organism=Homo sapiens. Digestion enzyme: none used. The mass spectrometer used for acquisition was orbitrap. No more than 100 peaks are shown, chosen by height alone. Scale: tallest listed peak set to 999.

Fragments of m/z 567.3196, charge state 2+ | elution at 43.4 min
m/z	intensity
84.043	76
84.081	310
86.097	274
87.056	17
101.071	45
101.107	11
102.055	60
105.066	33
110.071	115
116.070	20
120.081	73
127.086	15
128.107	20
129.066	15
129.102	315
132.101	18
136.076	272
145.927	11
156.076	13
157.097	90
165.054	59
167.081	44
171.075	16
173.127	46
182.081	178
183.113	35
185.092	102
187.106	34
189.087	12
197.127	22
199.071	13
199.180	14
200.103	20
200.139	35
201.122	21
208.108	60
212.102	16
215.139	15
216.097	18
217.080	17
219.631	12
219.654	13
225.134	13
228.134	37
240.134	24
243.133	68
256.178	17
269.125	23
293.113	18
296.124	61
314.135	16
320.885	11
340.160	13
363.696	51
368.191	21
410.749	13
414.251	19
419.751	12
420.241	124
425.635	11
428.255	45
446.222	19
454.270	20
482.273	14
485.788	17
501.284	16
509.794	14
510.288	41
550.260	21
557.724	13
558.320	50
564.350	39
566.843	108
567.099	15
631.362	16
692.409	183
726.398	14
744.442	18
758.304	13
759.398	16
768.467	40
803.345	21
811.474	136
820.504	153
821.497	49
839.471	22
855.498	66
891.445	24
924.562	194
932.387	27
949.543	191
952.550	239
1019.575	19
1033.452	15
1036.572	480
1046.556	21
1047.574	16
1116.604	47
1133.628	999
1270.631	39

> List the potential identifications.
1. PSEKQRLIY 99%

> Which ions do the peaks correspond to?
y1 +Y 182.081; y4 +RLI 564.350; y5 +Q 692.409; y6 +K 820.504; y6 2+ 410.749; y7 +E 949.543; y8 +S 1036.572; b2 +PS 185.092; b3 +E 314.135; b6 +KQR 726.398; b6 2+ 363.696; b7 +L 839.471; b7 2+ 420.241; b8 +I 952.550; y8-H2O 2+ 509.794; b2-H2O 167.081; b3-H2O 296.124; a2 157.097; a7 811.474; a8 924.562; precursor-H2O 2+ 558.320; precursor 1133.628; internal-SE-CO 189.087; internal-SE-H2O 199.071; internal-SE 217.080; immonium E-H2O 84.043; immonium K-NH3 84.081; immonium L/I 86.097; immonium Q 101.071; immonium K 101.107; immonium E 102.055; immonium Y 136.076

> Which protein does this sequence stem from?
Large proline-rich protein BAG6 (BAG6, P46379), residues 53 to 61.

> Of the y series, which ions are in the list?
y1, y4, y5, y6, y7 and y8.